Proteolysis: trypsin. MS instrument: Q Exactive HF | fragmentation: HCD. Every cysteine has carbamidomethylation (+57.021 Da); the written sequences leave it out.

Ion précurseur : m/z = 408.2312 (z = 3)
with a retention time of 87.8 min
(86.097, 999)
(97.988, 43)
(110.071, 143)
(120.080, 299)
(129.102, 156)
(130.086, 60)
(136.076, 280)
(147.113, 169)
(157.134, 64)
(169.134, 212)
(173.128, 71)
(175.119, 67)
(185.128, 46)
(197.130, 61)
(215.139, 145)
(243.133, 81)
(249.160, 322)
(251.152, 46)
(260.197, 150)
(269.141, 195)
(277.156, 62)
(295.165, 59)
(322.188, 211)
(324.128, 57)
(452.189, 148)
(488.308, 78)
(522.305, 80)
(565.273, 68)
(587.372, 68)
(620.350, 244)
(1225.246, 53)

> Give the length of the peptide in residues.
11 residues in total.

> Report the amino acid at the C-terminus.
Lysine, i.e. K.

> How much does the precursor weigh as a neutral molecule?
Taking the proton mass 1.00728 off the m/z and then multiplying by 3 gives 1221.672 Da.

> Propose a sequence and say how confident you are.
{"ADHQIAVDILK": "99%"}

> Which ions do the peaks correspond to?
86.097 [imm(L/I)] | 110.071 [imm(H)] | 129.102 [y1-H2O] | 130.086 [y1-NH3] | 147.113 [y1] | 157.134 [internal-IA-CO] | 185.128 [internal-IA] | 260.197 [y2] | 324.128 [b3] | 452.189 [b4] | 488.308 [y4] | 565.273 [b5] | 587.372 [y5]

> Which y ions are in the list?
y1, y2, y4 and y5.

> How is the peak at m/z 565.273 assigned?
The ion b5 gives the peak at m/z 565.273; it corresponds to the first 5 residues (ADHQI), charge 1+.

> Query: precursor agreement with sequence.
The calculated m/z is 408.2312, so the error is 0.0 ppm.

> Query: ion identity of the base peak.
The signal at m/z 86.097 is annotated imm(L/I): the immonium ion of leucine or isoleucine.